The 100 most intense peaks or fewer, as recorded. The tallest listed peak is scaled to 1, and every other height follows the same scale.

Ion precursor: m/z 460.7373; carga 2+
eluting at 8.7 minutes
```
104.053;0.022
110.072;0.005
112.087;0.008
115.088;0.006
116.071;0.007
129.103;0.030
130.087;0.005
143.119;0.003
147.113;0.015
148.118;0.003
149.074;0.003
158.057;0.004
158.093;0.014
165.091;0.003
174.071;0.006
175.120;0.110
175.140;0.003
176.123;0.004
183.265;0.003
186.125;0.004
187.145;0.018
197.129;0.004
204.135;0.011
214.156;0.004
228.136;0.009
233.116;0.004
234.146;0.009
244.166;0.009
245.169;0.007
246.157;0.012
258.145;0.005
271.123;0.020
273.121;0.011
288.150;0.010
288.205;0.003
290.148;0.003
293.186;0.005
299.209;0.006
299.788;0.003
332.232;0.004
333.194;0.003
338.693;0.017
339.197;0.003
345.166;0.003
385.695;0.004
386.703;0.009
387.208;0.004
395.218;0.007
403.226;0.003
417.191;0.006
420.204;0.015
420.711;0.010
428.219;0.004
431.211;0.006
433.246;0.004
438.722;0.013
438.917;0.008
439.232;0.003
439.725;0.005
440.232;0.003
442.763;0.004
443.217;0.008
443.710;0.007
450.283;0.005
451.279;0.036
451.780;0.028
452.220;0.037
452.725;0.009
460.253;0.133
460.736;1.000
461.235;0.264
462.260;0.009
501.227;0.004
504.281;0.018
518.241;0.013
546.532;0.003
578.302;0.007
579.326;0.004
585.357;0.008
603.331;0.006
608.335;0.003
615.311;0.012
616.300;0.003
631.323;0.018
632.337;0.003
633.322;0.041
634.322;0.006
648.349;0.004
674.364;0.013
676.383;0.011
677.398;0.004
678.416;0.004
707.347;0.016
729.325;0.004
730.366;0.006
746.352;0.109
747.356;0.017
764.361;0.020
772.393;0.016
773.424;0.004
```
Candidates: {"MRETLDR": "99%"}
Modifications: none | Formula: C36H65N13O13S | Precursor mass error: +6.0 ppm | Matched intensity: 73% | Bonds covered: 6 of 6 | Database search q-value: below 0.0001 | Source protein: D-lactate dehydrogenase (cytochrome) (DVU_0253, Q72FG1) | Residues the ladder does not order: none
Fragment matches: [(460.736, "precursor++"), (461.235, "precursor++ M+1"), (175.120, "y1+"), (746.352, "b6+"), (633.322, "y5+"), (452.220, "precursor-NH3++"), (104.053, "immonium M"), (271.123, "b2-NH3+"), (631.323, "b5+"), (504.281, "y4+"), (747.356, "b6+ M+1"), (772.393, "y6-NH3+"), (158.093, "y1-NH3+"), (518.241, "b4+"), (615.311, "y5-H2O+"), (273.121, "y2-NH3+"), (288.150, "b2+"), (452.725, "precursor-NH3++ M+1"), (386.703, "y6-NH3++"), (112.087, "immonium R-NH3"), (395.218, "y6++"), (603.331, "a5+"), (417.191, "b3+"), (634.322, "y5+ M+1"), (387.208, "y6-NH3++ M+1"), (729.325, "b6-NH3+"), (176.123, "y1+ M+1"), (616.300, "y5-NH3+"), (290.148, "y2+"), (403.226, "y3+")]

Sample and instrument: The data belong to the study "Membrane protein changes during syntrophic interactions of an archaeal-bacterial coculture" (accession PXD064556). Species in the dataset: Nitratidesulfovibrio vulgaris str. Hildenborough and Methanococcus maripaludis S2. Recorded for this sample: material: whole cells; medium: CCMA medium, anaerobic, 37 °C; time: stationary phase. The proteins were cleaved with trypsin. Spectra were acquired by HCD fragmentation; the instrument was Orbitrap Exploris 480.